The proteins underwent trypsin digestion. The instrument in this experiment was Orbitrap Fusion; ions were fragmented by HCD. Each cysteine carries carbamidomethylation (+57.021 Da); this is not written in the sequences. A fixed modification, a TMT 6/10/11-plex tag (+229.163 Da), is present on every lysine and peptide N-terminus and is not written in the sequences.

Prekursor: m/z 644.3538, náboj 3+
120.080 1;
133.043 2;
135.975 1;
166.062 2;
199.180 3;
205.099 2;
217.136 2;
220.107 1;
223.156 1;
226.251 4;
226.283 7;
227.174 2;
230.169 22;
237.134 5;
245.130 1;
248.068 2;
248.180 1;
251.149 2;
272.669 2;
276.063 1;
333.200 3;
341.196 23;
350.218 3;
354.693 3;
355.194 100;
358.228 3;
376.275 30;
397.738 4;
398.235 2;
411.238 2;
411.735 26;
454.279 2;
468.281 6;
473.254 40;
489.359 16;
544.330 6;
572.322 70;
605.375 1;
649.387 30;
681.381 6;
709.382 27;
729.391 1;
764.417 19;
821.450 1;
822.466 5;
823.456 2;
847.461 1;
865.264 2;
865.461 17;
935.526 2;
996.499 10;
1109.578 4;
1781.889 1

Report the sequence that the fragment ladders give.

The precursor sits at m/z 644.3538 with charge 3+, so the neutral mass is 1930.040 Da.

Stepping through the y ions from the C-terminus, beginning from water plus a proton (19.018):
y1 376.275: +357.257 = K(+229.16)
y2 489.359: +113.084 = L/I
y3 649.387: +160.028 = C(+57.02)
y4 764.417: +115.030 = a mass that would fit D
y5 865.461: +101.044 = T
y6 996.499: +131.038 = M
y7 1109.578: +113.079 = L/I
From: last y ion; to: whole peptide (MH+); difference: 821.47 = an unread stretch

b ladder from the N-terminus, baseline proton = 1.007:
b1 358.228: +357.221 = Q with the terminal +229.16
b2 473.254: +115.026 = D
b3 572.322: +99.068 = V
b4 709.382: +137.060 = H
b5 822.466: +113.084 = L/I

These singly charged ions give only part of the sequence: QDVHLLMT{115.030}CLK. Read L as L or I.

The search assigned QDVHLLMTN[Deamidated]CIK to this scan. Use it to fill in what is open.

115.030: N[Deamidated], 115.027 by calculation
Peptide mass: 1930.042 Da (calculated).

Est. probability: 99%
Fragment annotation:
376.28 → y_1
489.36 → y_2
649.39 → y_3
764.42 → y_4
865.46 → y_5
996.50 → y_6
1109.58 → y_7
358.23 → b_1
473.25 → b_2
572.32 → b_3
709.38 → b_4
355.19 → b_4^2
822.47 → b_5
411.74 → b_5^2
468.28 → b_6^2
544.33 → a_3
681.38 → a_4
199.18 → internal-LL-CO
217.14 → internal-LM-CO
223.16 → internal-HL-CO
227.17 → internal-LL
237.13 → internal-VH
245.13 → internal-LM
248.07 → internal-N[Deamidated]C-CO
251.15 → internal-HL
276.06 → internal-N[Deamidated]C
350.22 → internal-VHL
133.04 → C(cam) immonium
230.17 → intact tag